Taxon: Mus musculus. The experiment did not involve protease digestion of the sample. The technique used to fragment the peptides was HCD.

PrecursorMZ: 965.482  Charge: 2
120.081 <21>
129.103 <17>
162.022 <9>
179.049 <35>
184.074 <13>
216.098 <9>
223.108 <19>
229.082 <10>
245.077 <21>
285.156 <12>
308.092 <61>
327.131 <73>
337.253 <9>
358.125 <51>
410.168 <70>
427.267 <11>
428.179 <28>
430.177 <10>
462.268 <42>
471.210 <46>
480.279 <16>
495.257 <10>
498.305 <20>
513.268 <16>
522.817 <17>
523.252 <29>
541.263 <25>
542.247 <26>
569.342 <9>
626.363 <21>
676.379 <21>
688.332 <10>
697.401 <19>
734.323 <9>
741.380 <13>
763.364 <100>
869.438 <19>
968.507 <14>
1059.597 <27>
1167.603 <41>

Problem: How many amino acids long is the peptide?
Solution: Its length is 19 residues.

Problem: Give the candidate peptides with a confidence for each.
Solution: (+42.01)-ADEIAKAQVAQPGGDTIFG
Conf.: confident
Next best: none

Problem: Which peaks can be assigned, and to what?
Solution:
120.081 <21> imm(F)
129.103 <17> unknown
162.022 <9> unknown
179.049 <35> unknown
184.074 <13> unknown
216.098 <9> unknown
223.108 <19> y2
229.082 <10> b2
245.077 <21> unknown
285.156 <12> unknown
308.092 <61> unknown
327.131 <73> int PGGD
337.253 <9> unknown
358.125 <51> b3
410.168 <70> unknown
427.267 <11> int KAQV
428.179 <28> int PGGDT
430.177 <10> unknown
462.268 <42> unknown
471.210 <46> b4
480.279 <16> unknown
495.257 <10> unknown
498.305 <20> unknown
513.268 <16> unknown
522.817 <17> unknown
523.252 <29> unknown
541.263 <25> int PGGDTI
542.247 <26> b5
569.342 <9> unknown
626.363 <21> unknown
676.379 <21> unknown
688.332 <10> unknown
697.401 <19> unknown
734.323 <9> unknown
741.380 <13> b7
763.364 <100> y8
869.438 <19> b8
968.507 <14> b9
1059.597 <27> unknown
1167.603 <41> b11